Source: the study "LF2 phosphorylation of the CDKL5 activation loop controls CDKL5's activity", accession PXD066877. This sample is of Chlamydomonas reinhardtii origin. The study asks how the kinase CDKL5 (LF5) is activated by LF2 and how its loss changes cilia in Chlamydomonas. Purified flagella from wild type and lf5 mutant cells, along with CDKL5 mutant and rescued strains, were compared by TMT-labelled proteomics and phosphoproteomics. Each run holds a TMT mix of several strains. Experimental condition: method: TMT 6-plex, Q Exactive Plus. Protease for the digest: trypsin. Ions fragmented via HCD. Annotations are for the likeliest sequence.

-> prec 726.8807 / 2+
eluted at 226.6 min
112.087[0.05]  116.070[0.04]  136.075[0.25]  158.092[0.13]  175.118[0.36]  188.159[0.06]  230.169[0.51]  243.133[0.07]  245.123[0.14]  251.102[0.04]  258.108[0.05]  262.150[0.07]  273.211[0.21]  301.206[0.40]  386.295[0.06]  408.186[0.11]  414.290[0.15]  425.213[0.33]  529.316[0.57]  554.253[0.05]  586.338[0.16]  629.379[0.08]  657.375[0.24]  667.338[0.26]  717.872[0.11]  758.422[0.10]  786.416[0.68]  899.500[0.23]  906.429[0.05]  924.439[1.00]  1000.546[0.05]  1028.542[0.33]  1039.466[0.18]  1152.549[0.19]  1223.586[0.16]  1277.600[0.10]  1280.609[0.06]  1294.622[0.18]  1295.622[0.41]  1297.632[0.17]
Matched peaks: 175.12 -> y1 +R, 262.15 -> y2 +S, 425.21 -> y3 +Y, 554.25 -> y4 +E, 667.34 -> y5 +L, 924.44 -> y8 +GAE, 1039.47 -> y9 +D, 1152.55 -> y10 +L, 301.21 -> b1 +[TMT6plex]-A, 414.29 -> b2 +L, 529.32 -> b3 +D, 586.34 -> b4 +G, 657.38 -> b5 +A, 786.42 -> b6 +E, 899.50 -> b7 +L, 1028.54 -> b8 +E, 158.09 -> y1-NH3, 245.12 -> y2-NH3, 408.19 -> y3-NH3, 906.43 -> y8-H2O, 273.21 -> a1, 386.30 -> a2, 629.38 -> a5, 758.42 -> a6, 1000.55 -> a8, 717.87 -> precursor-H2O^2+, 243.13 -> int EL, 251.10 -> int YS, 258.11 -> int GAE, 112.09 -> immonium R-NH3, 136.08 -> immonium Y, 230.17 -> intact tag
Hits:
#1 [TMT6plex]-ALDGAELEYSR [99%]
PTMs: a TMT 6/10/11-plex tag on the N-terminus
Elemental formula: C60[13C]4H102N15[15N]O22
Theoretical neutral mass: 1451.7459 Da
Mass error: +0.6 ppm
Bond coverage: 10 of 10
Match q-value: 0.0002
From protein: Uncharacterized protein (CHLRE_06g298350v5, A8IP37)
Residues: 61-71
Organism: Chlamydomonas reinhardtii
Measured neutral mass: 1451.747 Da